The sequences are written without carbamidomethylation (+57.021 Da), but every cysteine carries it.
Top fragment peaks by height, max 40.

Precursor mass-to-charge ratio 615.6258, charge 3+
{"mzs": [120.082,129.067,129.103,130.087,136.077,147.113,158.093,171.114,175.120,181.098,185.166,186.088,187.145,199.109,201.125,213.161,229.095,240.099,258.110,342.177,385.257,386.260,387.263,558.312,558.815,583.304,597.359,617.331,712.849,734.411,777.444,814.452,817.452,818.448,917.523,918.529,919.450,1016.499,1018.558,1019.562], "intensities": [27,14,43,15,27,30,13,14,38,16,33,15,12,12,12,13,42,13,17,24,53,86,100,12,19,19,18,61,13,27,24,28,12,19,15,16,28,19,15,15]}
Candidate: [Formyl]-TQYCVSCAIHSHVVR, 35%
Peak labels: y1 (175.120), y5 (597.359), y6 (734.411), y8 (918.529), y10++ (583.304), y12++ (712.849), b2 (258.110), y1-NH3 (158.093), b2-H2O (240.099), imm(Y) (136.077)

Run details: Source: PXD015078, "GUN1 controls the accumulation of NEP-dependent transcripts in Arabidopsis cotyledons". The origin of the sample is Arabidopsis thaliana. Protease: trypsin. Measurements were performed with Q Exactive as the instrument.